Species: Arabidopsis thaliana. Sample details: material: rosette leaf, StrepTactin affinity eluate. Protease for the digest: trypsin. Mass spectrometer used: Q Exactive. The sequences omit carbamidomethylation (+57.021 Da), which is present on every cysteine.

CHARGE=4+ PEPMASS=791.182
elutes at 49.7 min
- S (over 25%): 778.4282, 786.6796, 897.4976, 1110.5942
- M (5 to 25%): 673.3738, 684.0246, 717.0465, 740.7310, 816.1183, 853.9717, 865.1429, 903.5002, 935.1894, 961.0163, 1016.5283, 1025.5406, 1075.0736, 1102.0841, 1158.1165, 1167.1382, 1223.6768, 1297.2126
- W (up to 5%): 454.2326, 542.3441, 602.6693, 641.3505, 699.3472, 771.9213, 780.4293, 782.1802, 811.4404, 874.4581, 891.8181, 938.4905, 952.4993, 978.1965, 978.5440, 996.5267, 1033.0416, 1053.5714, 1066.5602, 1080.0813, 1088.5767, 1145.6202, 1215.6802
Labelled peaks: 897.4976 y25 3+ | 786.6796 parent-H2O 4+ | 1110.5942 y21 2+ | 778.4282 y22 3+ | 1167.1382 y22 2+ | 740.7310 y21 3+ | 1223.6768 y23 2+ | 1025.5406 y19 2+ | 816.1183 y23 3+ | 1075.0736 y20 2+ | 717.0465 y20 3+ | 1102.0841 y21-NH3 2+ | 865.1429 y24 3+ | 1297.2126 y24 2+ | 961.0163 y18 2+ | 853.9717 y16 2+ | 935.1894 y26 3+ | 903.5002 y17 2+ | 684.0246 y19 3+ | 1016.5283 y19-H2O 2+ | 1158.1165 y22-H2O 2+ | 454.2326 b4-H2O | 952.4993 y18-NH3 2+ | 996.5267 b28 3+ | 1066.5602 y20-NH3 2+ | 602.6693 y17 3+ | 811.4404 b7-H2O | 780.4293 y15 2+ | 771.9213 y15-NH3 2+ | 978.1965 y27 3+
Match: QTELPFLLAVEDVFSITGRGTVATGRVER
How sure: confident
Formula: C140H229N39O44; Intensity explained: 91%; Observed mass: 3160.699 Da; Residues the ladder does not order: Q1-T2, S15-E28